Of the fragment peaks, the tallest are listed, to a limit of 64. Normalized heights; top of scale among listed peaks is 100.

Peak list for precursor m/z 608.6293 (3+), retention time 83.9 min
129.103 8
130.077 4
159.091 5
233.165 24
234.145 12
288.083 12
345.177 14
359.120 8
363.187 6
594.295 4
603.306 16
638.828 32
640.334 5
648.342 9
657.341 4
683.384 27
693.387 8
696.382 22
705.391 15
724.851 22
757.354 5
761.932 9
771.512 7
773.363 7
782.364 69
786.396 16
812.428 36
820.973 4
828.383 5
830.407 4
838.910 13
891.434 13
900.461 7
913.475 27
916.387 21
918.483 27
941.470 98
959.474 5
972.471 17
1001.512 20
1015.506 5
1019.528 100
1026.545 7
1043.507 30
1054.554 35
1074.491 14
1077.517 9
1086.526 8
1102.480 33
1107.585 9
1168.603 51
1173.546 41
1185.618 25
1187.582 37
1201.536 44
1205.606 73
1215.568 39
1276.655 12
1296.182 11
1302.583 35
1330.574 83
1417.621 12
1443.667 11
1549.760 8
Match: FLDGDAWTNRWVESK (high, 99%)
Mods: none
Chemical formula: C83H118N22O25
Theoretical neutral mass: 1822.8638 Da
Precursor mass error: +1.2 ppm
Explained intensity: 39%
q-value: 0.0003
Cleavage: one end was not made by the enzyme
Residues whose order the peaks leave open: G4-D5, N9-R10, W11-V12, S14-K15
Fragment assignments: y(2) at 234.145, y(3) at 363.187, y(5) at 648.342, y(7) at 918.483, y(8) at 1019.528, y(9) at 1205.606, y(9)²⁺ at 603.306, y(10) at 1276.655, y(10)²⁺ at 638.828, y(12)²⁺ at 724.851, y(13)²⁺ at 782.364, y(14)²⁺ at 838.910, y(1)-H2O at 129.103, y(3)-H2O at 345.177, y(7)-H2O at 900.461, y(8)-H2O at 1001.512, y(9)-H2O at 1187.582, y(9)-H2O²⁺ at 594.295, y(13)-H2O²⁺ at 773.363, b(12)-H2O at 1443.667, a(2) at 233.165, int. DGD at 288.083, int. DGDA at 359.120, W immonium at 159.091

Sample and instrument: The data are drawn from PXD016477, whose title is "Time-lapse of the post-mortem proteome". This one is from Mus musculus. Sample conditions: strain: CBB6F1; material: mandible (dentary); genotype: wild type; treatment: post-mortem at 21 °C; time: 24 h post-mortem. Proteolysis was carried out with trypsin. The instrument used was Q Exactive.